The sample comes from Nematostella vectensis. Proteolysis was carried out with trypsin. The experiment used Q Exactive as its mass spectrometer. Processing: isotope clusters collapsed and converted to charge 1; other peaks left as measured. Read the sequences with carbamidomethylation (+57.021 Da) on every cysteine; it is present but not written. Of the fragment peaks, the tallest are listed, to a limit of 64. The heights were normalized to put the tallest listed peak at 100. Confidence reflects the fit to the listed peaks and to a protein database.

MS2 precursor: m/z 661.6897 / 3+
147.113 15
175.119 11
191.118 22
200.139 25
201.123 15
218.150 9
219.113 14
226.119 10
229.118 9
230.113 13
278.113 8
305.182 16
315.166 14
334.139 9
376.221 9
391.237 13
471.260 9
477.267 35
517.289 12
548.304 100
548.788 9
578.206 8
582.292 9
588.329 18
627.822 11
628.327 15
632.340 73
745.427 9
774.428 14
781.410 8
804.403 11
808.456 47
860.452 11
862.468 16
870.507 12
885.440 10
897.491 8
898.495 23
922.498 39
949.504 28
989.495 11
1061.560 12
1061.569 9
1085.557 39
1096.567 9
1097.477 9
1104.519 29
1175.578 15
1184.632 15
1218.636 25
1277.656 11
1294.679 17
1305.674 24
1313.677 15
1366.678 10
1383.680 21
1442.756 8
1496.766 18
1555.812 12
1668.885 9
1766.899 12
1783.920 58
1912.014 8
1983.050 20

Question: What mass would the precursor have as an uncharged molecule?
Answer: Subtract 1.00728 from the m/z and multiply the result by 3: 1982.047 Da.

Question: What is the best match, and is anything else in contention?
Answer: AKDINKEVYNFLATASAK - 99%

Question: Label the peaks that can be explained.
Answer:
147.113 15 y1
175.119 11 unassigned
191.118 22 unassigned
200.139 25 b2
201.123 15 y2-NH3
218.150 9 y2
219.113 14 unassigned
226.119 10 unassigned
229.118 9 internal-DI
230.113 13 internal-ASA
278.113 8 internal-YN
305.182 16 y3
315.166 14 b3
334.139 9 unassigned
376.221 9 y4
391.237 13 unassigned
471.260 9 internal-KDIN
477.267 35 y5
517.289 12 unassigned
548.304 100 y6
548.788 9 unassigned
578.206 8 unassigned
582.292 9 unassigned
588.329 18 unassigned
627.822 11 unassigned
628.327 15 unassigned
632.340 73 unassigned
745.427 9 unassigned
774.428 14 unassigned
781.410 8 unassigned
804.403 11 unassigned
808.456 47 y8
860.452 11 unassigned
862.468 16 unassigned
870.507 12 a8
885.440 10 unassigned
897.491 8 unassigned
898.495 23 b8
922.498 39 y9
949.504 28 unassigned
989.495 11 unassigned
1061.560 12 b9
1061.569 9 unassigned
1085.557 39 y10
1096.567 9 unassigned
1097.477 9 unassigned
1104.519 29 unassigned
1175.578 15 unassigned
1184.632 15 y11
1218.636 25 unassigned
1277.656 11 unassigned
1294.679 17 unassigned
1305.674 24 unassigned
1313.677 15 y12
1366.678 10 unassigned
1383.680 21 unassigned
1442.756 8 unassigned
1496.766 18 unassigned
1555.812 12 y14
1668.885 9 y15
1766.899 12 y16-NH3
1783.920 58 y16
1912.014 8 y17
1983.050 20 prec

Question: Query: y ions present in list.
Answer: y1, y2, y3, y4, y5, y6, y8, y9, y10, y11, y12, y14, y15, y16 and y17.

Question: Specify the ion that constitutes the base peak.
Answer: Peak at m/z 548.304, assigned y6: the last 6 residues (ATASAK), charge 1+.

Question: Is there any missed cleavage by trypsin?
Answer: 2 left uncut: after K2 and K6.

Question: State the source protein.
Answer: aconitate hydratase (NEMVEDRAFT_v1g179073, A7RKR4), residues 46 to 63.